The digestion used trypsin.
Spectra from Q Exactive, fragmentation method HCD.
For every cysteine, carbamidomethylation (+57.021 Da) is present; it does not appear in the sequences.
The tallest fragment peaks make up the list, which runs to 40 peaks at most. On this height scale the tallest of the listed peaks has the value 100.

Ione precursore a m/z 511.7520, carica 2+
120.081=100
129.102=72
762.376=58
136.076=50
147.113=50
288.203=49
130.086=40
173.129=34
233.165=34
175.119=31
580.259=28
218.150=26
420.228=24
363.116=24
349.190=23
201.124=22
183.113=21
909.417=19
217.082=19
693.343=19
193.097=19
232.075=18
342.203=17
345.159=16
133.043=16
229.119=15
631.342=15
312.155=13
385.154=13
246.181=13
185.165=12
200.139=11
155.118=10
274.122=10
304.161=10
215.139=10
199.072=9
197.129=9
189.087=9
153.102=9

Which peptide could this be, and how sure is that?
1. LSELCAMAK	0.90

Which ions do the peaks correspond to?
* 129.10 = y1-H2O+
* 130.09 = y1-NH3+
* 133.04 = imm C(cam)
* 147.11 = y1+
* 173.13 = a2+
* 183.11 = b2-H2O+
* 200.14 = y2-H2O+
* 201.12 = b2+
* 218.15 = y2+
* 274.12 = int(AMA)
* 312.16 = b3-H2O+
* 345.16 = int(LCA)
* 349.19 = y3+
* 363.12 = int(CAM)
* 420.23 = y4+
* 580.26 = y5+
* 693.34 = y6+
* 909.42 = y8+

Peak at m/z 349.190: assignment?
The peak at m/z 349.190 is the ion y3+, which here means the last 3 residues (MAK), charge 1+.

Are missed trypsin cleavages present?
Zero missed sites.